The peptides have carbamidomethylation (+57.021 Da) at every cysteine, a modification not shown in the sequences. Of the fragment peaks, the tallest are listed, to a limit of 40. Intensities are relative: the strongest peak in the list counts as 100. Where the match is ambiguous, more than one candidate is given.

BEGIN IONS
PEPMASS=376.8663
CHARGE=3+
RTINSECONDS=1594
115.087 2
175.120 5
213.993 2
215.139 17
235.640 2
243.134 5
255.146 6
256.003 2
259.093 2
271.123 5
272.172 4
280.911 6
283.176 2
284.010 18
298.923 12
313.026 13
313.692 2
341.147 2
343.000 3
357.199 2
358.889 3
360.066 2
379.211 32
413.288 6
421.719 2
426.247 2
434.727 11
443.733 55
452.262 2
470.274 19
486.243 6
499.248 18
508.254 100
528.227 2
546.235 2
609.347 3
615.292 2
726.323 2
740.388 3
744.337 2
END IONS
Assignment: LEEMRPTPR, probability 99%
PTMs: none
Formula: C47H81N15O15S
Calculated mass: 1127.5757 Da
Bond coverage: 7 of 8
From protein: Maleylacetoacetate isomerase (GSTZ1, O43708)
Organism: Homo sapiens
Order not fixed by the main ion series: P6-T7
What each peak is: 508.254: y8++, 443.733: y7++, 379.211: y6++, 470.274: y4, 499.248: y8-H2O++, 215.139: a2, 434.727: y7-H2O++, 255.146: y2-NH3, 175.120: y1, 243.134: b2, 272.172: y2, 740.388: y6-NH3, 609.347: y5-NH3, 546.235: internal EEMR, 259.093: internal EE, 235.640: y4++, 313.692: y5++, 452.262: y4-H2O

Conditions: The sample is from Homo sapiens. Fragment ions were generated by HCD.